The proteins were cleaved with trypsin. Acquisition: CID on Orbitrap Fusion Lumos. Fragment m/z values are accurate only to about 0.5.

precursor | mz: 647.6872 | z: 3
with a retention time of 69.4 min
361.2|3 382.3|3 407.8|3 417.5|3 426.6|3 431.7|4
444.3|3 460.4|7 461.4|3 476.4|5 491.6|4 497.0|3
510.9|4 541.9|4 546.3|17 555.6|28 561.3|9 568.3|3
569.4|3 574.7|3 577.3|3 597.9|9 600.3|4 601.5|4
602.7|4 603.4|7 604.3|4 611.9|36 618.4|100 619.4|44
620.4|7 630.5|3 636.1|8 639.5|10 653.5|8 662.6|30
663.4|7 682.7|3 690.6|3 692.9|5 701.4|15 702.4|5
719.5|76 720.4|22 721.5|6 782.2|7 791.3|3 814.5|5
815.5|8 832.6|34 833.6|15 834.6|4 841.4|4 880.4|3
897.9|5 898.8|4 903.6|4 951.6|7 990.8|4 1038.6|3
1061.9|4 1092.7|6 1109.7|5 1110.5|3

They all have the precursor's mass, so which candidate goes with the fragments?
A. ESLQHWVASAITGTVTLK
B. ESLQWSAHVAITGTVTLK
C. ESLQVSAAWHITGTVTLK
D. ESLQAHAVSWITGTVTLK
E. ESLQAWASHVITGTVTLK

A, peptide ESLQHWVASAITGTVTLK. b and y ion matches: 21 for A, 16 for B, 15 for C, 15 for D and 14 for E.

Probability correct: 99%
Annotation:
* 460.4 = y(4)+
* 561.3 = y(5)+
* 618.4 = y(6)+
* 719.5 = y(7)+
* 832.6 = y(8)+
* 903.6 = y(9)+
* 990.8 = y(10)+
* 1061.9 = y(11)+
* 951.6 = b(8)+
* 1038.6 = b(9)+
* 1109.7 = b(10)+
* 555.6 = b(10)++
* 611.9 = b(11)++
* 662.6 = b(12)++
* 701.4 = y(7)-H2O+
* 815.5 = y(8)-NH3+
* 546.3 = b(10)-H2O++
* 653.5 = b(12)-H2O++
* 461.4 = y(4)+ isotope
* 619.4 = y(6)+ isotope
* 702.4 = y(7)-H2O+ isotope
* 720.4 = y(7)+ isotope
* 833.6 = y(8)+ isotope
* 1110.5 = b(10)+ isotope